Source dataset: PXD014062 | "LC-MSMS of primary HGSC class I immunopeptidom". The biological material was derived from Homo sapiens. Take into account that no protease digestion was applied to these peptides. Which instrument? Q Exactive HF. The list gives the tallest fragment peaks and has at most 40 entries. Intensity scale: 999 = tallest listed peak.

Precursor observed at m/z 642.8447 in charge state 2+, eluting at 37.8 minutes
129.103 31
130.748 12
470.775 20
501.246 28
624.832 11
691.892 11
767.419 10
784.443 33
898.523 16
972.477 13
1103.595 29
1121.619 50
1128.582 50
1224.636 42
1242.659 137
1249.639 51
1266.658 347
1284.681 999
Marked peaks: y_3 at 501.246 | y_8 at 972.477 | y_9 at 1128.582 | b_7 at 784.443 | b_8++ at 470.775 | b_9 at 1103.595 | b_7-NH3 at 767.419 | precursor at 1284.681
Candidates, best first: {"RRISGVDRYY": "very likely, 90%"}
Mods: none; Precursor error: +1.1 ppm; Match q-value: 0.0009; Measured neutral mass: 1283.675 Da; Order not fixed by the main ion series: I3-D7